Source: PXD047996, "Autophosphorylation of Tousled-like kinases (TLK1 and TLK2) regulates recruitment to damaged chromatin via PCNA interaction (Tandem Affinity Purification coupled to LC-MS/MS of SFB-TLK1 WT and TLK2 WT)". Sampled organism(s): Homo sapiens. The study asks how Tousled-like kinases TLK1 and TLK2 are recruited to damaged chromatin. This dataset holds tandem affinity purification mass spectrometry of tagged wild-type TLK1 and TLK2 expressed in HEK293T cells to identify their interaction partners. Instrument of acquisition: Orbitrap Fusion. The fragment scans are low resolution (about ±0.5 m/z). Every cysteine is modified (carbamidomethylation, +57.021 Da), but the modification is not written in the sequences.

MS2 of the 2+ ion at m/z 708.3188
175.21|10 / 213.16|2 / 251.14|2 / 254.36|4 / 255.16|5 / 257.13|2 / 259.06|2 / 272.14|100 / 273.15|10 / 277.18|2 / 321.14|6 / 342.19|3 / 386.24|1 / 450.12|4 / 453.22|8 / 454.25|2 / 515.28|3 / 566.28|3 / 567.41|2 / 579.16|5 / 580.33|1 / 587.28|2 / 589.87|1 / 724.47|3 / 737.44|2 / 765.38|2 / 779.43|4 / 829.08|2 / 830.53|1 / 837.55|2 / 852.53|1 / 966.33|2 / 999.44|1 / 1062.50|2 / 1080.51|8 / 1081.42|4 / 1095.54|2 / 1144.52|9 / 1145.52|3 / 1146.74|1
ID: [+42.0106]-MM[+15.9949]EELHSLDPR - 55%; else [+42.0106]-M[+15.9949]MEELHSLDPR - 45%
The doubt is over which residue is modified.
Organism: Homo sapiens
Observed mass: 1414.623 Da
Matched peaks (first sequence):
m/z 175.21: y1
m/z 272.14: y2
m/z 724.47: y6
m/z 321.14: b2
m/z 450.12: b3
m/z 579.16: b4
m/z 515.28: b8²⁺
m/z 1144.52: b9
m/z 255.16: y2-NH3
m/z 580.33: b4 iso1
m/z 1145.52: b9 iso1